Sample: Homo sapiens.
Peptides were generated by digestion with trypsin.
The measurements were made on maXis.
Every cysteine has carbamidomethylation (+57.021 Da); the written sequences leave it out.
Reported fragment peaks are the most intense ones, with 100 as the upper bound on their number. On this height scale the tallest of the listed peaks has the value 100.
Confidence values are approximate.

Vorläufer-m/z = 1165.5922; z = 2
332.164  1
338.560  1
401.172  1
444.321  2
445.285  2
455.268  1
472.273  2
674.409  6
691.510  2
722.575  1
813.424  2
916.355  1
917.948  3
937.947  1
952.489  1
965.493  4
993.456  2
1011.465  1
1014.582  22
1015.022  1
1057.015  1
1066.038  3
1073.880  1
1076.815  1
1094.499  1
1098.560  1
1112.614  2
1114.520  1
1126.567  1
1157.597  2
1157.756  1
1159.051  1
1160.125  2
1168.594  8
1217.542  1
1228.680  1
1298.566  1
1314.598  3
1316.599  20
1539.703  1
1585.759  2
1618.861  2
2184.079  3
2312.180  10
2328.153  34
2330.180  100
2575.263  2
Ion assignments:
y4 444.32
b5 472.27
y6 674.41
b8 813.42
b20++ 993.46
y10 1014.58
y20++ 1015.02
y21-NH3++ 1057.02
b12 1217.54
y12 1228.68
b13-H2O 1298.57
b13 1316.60
b16-H2O 1539.70
b22 2184.08
prec 2330.18
Suggested sequence: VTTVASH[Oxidation]TSDSDVPSGVTEVVVK 35%; or other 65%
Precursor neutral mass: 2329.170 Da